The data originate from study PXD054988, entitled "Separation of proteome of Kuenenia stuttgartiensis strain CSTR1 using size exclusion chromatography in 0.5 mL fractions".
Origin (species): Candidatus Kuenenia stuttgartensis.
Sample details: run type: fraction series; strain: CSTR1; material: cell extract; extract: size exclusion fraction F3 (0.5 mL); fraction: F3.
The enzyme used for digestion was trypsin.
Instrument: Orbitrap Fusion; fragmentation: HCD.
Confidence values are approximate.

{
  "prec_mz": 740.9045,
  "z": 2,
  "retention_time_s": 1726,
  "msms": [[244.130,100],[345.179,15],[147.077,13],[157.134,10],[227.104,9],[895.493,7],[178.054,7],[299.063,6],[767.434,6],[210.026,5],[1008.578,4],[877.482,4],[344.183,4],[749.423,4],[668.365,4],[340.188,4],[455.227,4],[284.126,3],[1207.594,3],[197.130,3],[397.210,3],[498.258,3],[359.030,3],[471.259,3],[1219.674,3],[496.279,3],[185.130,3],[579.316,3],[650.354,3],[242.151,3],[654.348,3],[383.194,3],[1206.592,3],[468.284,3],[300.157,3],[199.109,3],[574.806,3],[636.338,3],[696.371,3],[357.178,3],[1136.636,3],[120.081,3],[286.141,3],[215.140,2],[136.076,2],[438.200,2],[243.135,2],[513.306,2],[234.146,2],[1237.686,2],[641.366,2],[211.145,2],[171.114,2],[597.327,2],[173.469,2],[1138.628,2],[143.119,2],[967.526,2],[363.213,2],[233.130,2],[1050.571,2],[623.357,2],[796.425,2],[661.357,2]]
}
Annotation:
- 147.077: y_1
- 244.130: y_2
- 345.179: y_3
- 383.194: b_4
- 496.279: b_5
- 597.327: b_6
- 654.348: b_7
- 767.434: b_8
- 895.493: b_10
- 1008.578: b_11
- 1136.636: b_12
- 1237.686: b_13
- 227.104: y_2-NH3
- 455.227: y_4-H2O
- 696.371: y_7-H2O
- 967.526: y_10-H2O
- 579.316: b_6-H2O
- 636.338: b_7-H2O
- 749.423: b_8-H2O
- 877.482: b_10-H2O
- 1219.674: b_13-H2O
- 468.284: a_5
- 143.119: internal-GI-CO
- 157.134: internal-AI-CO
- 171.114: internal-GI
- 185.130: internal-AI
- 197.130: internal-LT-H2O
- 199.109: internal-TP
- 215.140: internal-LT
- 242.151: internal-IQ
- 243.135: internal-EL
- 284.126: internal-GPE
- 340.188: internal-PEL
- 344.183: internal-ELT
- 397.210: internal-GPEL
- 498.258: internal-PELTG
Putative IDs: {"VGPELTGIGAIQTPQ": 0.99}
Modified residues: none | Formula: C65H109N17O22 | Intensity explained: 76% | Backbone bonds with an ion: 10 of 14 | Protein: Hypothetical (Diheme) protein (KsCSTR_07890, Q1PZE6) | Residues: 205-219 | Organism: Kuenenia stuttgartiensis